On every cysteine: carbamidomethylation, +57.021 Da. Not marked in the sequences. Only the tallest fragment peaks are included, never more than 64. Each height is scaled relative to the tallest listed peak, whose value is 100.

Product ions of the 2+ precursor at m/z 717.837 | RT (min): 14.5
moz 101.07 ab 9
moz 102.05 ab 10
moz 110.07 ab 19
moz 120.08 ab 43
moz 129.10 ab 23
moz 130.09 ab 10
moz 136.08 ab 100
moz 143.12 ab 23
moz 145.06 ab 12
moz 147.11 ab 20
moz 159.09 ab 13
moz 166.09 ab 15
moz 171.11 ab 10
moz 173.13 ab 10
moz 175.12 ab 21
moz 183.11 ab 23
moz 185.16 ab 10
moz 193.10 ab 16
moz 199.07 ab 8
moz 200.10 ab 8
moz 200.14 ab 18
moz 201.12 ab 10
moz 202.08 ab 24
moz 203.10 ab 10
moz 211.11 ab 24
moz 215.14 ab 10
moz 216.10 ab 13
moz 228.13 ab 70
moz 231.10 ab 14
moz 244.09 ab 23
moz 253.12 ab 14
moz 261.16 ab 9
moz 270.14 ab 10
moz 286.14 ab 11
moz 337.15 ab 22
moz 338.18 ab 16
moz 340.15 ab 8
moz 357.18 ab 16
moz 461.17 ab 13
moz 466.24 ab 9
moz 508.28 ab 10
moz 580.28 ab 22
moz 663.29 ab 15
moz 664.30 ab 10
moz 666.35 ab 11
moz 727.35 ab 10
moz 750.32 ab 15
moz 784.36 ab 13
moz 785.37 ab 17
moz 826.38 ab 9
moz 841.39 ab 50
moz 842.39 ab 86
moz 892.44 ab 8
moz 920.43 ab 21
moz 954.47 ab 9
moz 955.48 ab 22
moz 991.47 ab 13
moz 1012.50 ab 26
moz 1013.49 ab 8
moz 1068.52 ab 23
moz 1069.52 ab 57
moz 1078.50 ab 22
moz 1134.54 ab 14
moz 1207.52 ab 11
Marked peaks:
| m/z | ion |
|---|---|
| 166.09 | y_1 |
| 253.12 | y_2 |
| 663.29 | y_5 |
| 750.32 | y_6 |
| 920.43 | y_8 |
| 991.47 | y_9 |
| 1078.50 | y_10 |
| 1207.52 | y_11 |
| 228.13 | b_2 |
| 357.18 | b_3 |
| 211.11 | b_2-NH3 |
| 340.15 | b_3-NH3 |
| 200.14 | a_2 |
| 216.10 | SAG internal |
| 102.05 | imm E |
| 110.07 | imm H |
| 120.08 | imm F |
Rank 1: LNESAGLSHLCSF (very high)
Modifications: only the fixed ones | Calculated mass: 1433.6609 Da | Matched intensity: 28% | Bond coverage: 8 of 12 | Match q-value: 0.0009 | Source protein: Probable cycloartenol-C-24-methyltransferase 1 (smt1, Q54I98) | Position in protein: 153-165 | Protein's organism: Dictyostelium discoideum | Termini: one end was not made by the enzyme

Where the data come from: The study's record names Dictyostelium discoideum and Salmonella enterica subsp. enterica serovar Typhimurium str. 14028S. Protein cleavage by trypsin. Data were collected with HCD fragmentation on Q Exactive.